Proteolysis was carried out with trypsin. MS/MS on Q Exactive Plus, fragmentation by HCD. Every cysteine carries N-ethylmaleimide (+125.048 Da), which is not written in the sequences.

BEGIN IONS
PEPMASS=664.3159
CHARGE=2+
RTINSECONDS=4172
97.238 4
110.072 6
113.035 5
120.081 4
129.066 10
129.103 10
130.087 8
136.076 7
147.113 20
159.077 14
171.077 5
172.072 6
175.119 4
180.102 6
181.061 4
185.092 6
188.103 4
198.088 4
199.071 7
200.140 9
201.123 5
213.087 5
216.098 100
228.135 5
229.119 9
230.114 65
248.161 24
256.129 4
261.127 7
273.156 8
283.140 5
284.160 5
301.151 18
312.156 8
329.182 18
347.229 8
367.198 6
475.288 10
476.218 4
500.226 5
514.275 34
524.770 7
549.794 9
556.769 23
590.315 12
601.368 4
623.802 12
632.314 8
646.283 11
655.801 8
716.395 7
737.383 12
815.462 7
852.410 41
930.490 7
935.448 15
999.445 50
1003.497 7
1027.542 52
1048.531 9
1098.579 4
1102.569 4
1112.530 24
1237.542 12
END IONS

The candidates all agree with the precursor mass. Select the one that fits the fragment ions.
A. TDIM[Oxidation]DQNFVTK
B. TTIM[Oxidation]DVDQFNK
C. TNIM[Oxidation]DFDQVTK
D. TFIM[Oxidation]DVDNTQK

Selected: C, TNIM[Oxidation]DFDQVTK.

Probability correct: 99%
Identified fragments: [(120.081, "Imm-F"), (129.103, "y1-H2O"), (130.087, "y1-NH3"), (147.113, "y1"), (188.103, "a2"), (198.088, "b2-H2O"), (199.071, "b2-NH3"), (200.140, "internal NI-CO"), (201.123, "internal VT"), (216.098, "b2"), (228.135, "internal NI"), (248.161, "y2"), (261.127, "internal IM[Oxidation]"), (312.156, "b3-NH3"), (329.182, "b3"), (347.229, "y3"), (475.288, "y4"), (476.218, "b4"), (500.226, "y8^2+"), (524.770, "y9-CH4SO^2+"), (556.769, "y9^2+"), (590.315, "y5"), (632.314, "precursor-CH4SO^2+"), (655.801, "precursor-NH3^2+"), (737.383, "y6"), (852.410, "y7"), (935.448, "y8-CH4SO"), (999.445, "y8"), (1048.531, "y9-CH4SO"), (1112.530, "y9")]
Another precursor seems to contribute: TGAAPDVDINNIK/2 at m/z 664.35, with b2 159.077, b3 230.114, b4 301.151, y5 601.368, y6 716.395, y7 815.462, y8 930.490, y9 1027.542, y10 1098.579